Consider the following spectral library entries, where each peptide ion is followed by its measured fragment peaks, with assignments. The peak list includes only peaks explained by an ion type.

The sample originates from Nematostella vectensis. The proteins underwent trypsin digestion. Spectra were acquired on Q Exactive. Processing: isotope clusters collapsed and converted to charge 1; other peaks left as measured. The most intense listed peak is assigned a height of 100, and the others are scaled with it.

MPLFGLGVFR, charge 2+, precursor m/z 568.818
- 86.097 (95) (imm. L/I),
- 104.053 (65) (imm. M),
- 120.081 (36) (imm. F),
- 158.092 (2) (y1-NH3),
- 171.112 (2) (internal-GL),
- 175.119 (17) (y1),
- 183.149 (50) (internal-PL-CO),
- 201.105 (18) (a2),
- 211.144 (33) (internal-PL),
- 229.099 (15) (b2),
- 305.158 (2) (y2-NH3),
- 318.182 (1) (internal-LFG),
- 322.187 (8) (y2),
- 324.174 (6) (b3-H2O),
- 342.184 (45) (b3),
- 358.211 (13) (internal-PLF),
- 415.234 (2) (internal-PLFG),
- 421.254 (7) (y3),
- 461.255 (6) (y4-NH3),
- 478.277 (19) (y4),
- 489.251 (4) (b4),
- 591.360 (9) (y5),
- 648.382 (70) (y6),
- 795.450 (100) (y7),
- 908.534 (50) (y8),
- 1005.586 (81) (y9),
- 1136.627 (10) (p)
Reliability: very strong, 99%

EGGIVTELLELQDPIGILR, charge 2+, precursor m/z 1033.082
- 143.118 (4) (internal-GI-CO),
- 171.113 (3) (internal-GI),
- 175.119 (6) (y1),
- 201.124 (3) (internal-VT),
- 227.175 (4) (internal-LL),
- 228.133 (4) (internal-GGI),
- 243.135 (4) (internal-EL),
- 244.092 (17) (b3),
- 288.203 (12) (y2),
- 327.201 (4) (internal-GGIV),
- 329.182 (16) (a4),
- 339.166 (4) (b4-H2O),
- 357.176 (13) (b4),
- 438.234 (6) (b5-H2O),
- 458.311 (4) (y4),
- 539.279 (6) (b6-H2O),
- 557.287 (3) (b6),
- 668.328 (7) (b7-H2O),
- 668.445 (100) (y6),
- 781.400 (7) (b8-H2O),
- 783.471 (13) (y7),
- 911.524 (31) (y8),
- 1024.614 (38) (y9),
- 1153.656 (57) (y10),
- 1266.749 (37) (y11),
- 1379.821 (28) (y12),
- 1508.853 (5) (y13),
- 1609.912 (33) (y14)
Reliability: very strong, 99%

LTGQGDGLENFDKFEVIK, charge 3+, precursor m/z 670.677
- 147.113 (27) (y1),
- 187.144 (45) (a2),
- 197.129 (5) (b2-H2O),
- 215.139 (29) (b2),
- 254.150 (6) (b3-H2O),
- 260.197 (23) (y2),
- 359.266 (8) (y3),
- 570.310 (4) (y9^2),
- 763.477 (5) (y6),
- 768.393 (4) (y13-H2O^2),
- 796.902 (4) (y14-H2O^2),
- 861.417 (18) (y15-NH3^2),
- 878.491 (4) (y7),
- 1132.527 (6) (b11),
- 1139.617 (18) (y9),
- 1268.650 (5) (y10),
- 1438.759 (43) (y12),
- 1610.801 (83) (y14),
- 1795.884 (100) (y16),
- 1878.917 (18) (y17-H2O),
- 1896.932 (30) (y17)
Reliability: very strong, 99%

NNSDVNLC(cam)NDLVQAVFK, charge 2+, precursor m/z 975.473
- 147.112 (7) (y1),
- 212.067 (8) (b2-NH3),
- 229.093 (17) (b2),
- 294.181 (18) (y2),
- 299.097 (4) (b3-NH3),
- 329.145 (4) (internal-DVN),
- 414.128 (5) (b4-NH3),
- 431.150 (17) (b4),
- 464.286 (9) (y4),
- 513.189 (4) (b5-NH3),
- 530.222 (5) (b5),
- 592.346 (22) (y5),
- 691.416 (6) (y6),
- 757.357 (5) (b7),
- 966.969 (12) (p-NH3^2),
- 1033.558 (15) (y9),
- 1193.601 (54) (y10),
- 1306.687 (7) (y11),
- 1420.722 (22) (y12),
- 1949.938 (100) (p)
Reliability: very strong, 99%

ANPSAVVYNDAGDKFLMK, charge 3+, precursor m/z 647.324
- 136.075 (15) (imm. Y),
- 141.066 (20) (internal-SA-H2O),
- 147.112 (12) (y1),
- 157.097 (14) (internal-PS-CO),
- 158.092 (2) (a2),
- 159.076 (2) (internal-SA),
- 167.081 (11) (internal-PS-H2O),
- 169.061 (21) (b2-NH3),
- 171.113 (6) (internal-AV),
- 171.149 (3) (internal-VV-CO),
- 185.092 (18) (internal-PS),
- 186.087 (19) (b2),
- 199.144 (3) (internal-VV),
- 235.143 (2) (internal-VY-CO),
- 238.118 (18) (internal-PSA-H2O),
- 256.129 (27) (internal-PSA),
- 258.145 (13) (internal-SAV),
- 263.138 (3) (internal-VY),
- 270.180 (6) (internal-AVV),
- 278.112 (2) (internal-YN),
- 278.153 (17) (y2),
- 352.161 (1) (b4-H2O),
- 355.198 (37) (internal-PSAV),
- 391.237 (2) (y3),
- 393.141 (2) (internal-YND),
- 419.728 (2) (y7^2),
- 454.267 (17) (internal-PSAVV),
- 455.251 (7) (y8^2),
- 523.255 (2) (b6-NH3),
- 538.303 (6) (y4),
- 617.331 (3) (internal-PSAVVY),
- 666.400 (10) (y5),
- 821.411 (2) (y7-NH3),
- 829.419 (18) (y15^2),
- 838.449 (21) (y7),
- 909.482 (15) (y8),
- 1024.500 (11) (y9),
- 1138.556 (23) (y10),
- 1284.594 (2) (y11-NH3),
- 1301.616 (84) (y11),
- 1400.682 (62) (y12),
- 1499.758 (17) (y13),
- 1570.789 (27) (y14),
- 1754.873 (100) (y16)
Reliability: very strong, 99%